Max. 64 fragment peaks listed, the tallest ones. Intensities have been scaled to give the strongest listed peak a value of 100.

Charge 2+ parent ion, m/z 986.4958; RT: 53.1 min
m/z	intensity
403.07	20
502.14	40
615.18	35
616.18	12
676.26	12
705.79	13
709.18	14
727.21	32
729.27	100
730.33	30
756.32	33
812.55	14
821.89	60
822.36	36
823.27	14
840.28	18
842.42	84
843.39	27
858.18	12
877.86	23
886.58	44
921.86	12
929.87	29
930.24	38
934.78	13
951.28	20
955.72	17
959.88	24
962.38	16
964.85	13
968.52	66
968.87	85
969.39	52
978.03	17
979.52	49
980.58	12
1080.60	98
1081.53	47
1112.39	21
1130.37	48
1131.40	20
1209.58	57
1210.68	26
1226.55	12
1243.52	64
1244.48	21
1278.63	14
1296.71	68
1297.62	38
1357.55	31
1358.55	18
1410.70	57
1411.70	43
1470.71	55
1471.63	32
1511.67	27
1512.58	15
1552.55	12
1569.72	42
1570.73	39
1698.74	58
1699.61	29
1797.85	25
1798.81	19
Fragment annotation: 403.07 -> y3+, 502.14 -> y4+, 729.27 -> y6+, 842.42 -> y7+, 979.52 -> y8+, 1080.60 -> y9+, 1209.58 -> y10+, 1296.71 -> y11+, 1410.70 -> y12+, 705.79 -> y12++, 1511.67 -> y13+, 756.32 -> y13++, 821.89 -> y14++, 886.58 -> y15++, 930.24 -> y16++, 676.26 -> b6+, 1130.37 -> b10+, 1243.52 -> b11+, 1357.55 -> b12+, 1470.71 -> b13+, 1569.72 -> b14+, 1698.74 -> b15+, 1797.85 -> b16+, 1278.63 -> y11-H2O+, 1112.39 -> b10-H2O+, 1226.55 -> b11-NH3+, 730.33 -> y6+ iso1, 843.39 -> y7+ iso1, 980.58 -> y8+ iso1, 1081.53 -> y9+ iso1, 1131.40 -> b10+ iso1, 1210.68 -> y10+ iso1, 1244.48 -> b11+ iso1, 1297.62 -> y11+ iso1, 1358.55 -> b12+ iso1, 1411.70 -> y12+ iso1, 1471.63 -> b13+ iso1, 1512.58 -> y13+ iso1, 1570.73 -> b14+ iso1, 1699.61 -> b15+ iso1, 1798.81 -> b16+ iso1
Best match: LSEMTNSETHLNIVEVR
ID confidence: almost certain
Lower-ranked matches: n/a
Formula: C82H138N24O30S; Intensity explained: 73%; Bonds covered: 16 of 16; Order not shown by the fragments: none

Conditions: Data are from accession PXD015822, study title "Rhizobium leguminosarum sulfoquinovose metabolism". The biological source of the sample is Rhizobium cf. leguminosarum. Recorded for this sample: material: whole cell lysate; treatment: sulfoquinovose. The proteins underwent trypsin digestion. Instrument used: LTQ Orbitrap Elite. Fragmentation used: CID. The fragment scans are low resolution (about ±0.5 m/z).